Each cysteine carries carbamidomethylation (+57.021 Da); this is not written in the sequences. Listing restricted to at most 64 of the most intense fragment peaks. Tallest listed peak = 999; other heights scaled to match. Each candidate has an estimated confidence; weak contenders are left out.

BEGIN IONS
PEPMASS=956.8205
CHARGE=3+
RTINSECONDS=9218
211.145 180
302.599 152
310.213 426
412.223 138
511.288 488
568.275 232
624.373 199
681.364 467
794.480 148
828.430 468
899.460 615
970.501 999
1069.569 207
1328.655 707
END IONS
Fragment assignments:
  568.275 y4
  681.364 y5 +I
  828.430 y6 +F
  899.460 y7 +A
  970.501 y8 +A
  1069.569 y9 +V
  1328.655 y12 +GSD
  412.223 b4
  511.288 b5 +V
  624.373 b6 +I
  794.480 b8 +GL
  211.145 internal-PL
  310.213 internal-PLV
Top candidate: NSPLVIGLGEGENFLGSDVAAFIEYTR
ID confidence: 90%
Alternative assignments: none
Chemical formula: C129H198N32O42
Precursor error: +1.9 ppm
Matched intensity: 97%
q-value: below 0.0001
Precursor neutral mass: 2867.440 Da
Order not shown by the fragments: N1-L4, G7-L8, G9-L15, G16-D18, E24-R27

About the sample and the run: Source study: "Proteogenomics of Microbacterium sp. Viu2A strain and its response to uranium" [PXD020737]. The sample is from Microbacterium sp. The sample: strain: Viu2A. Digestion: trypsin. MS used: Q Exactive HF.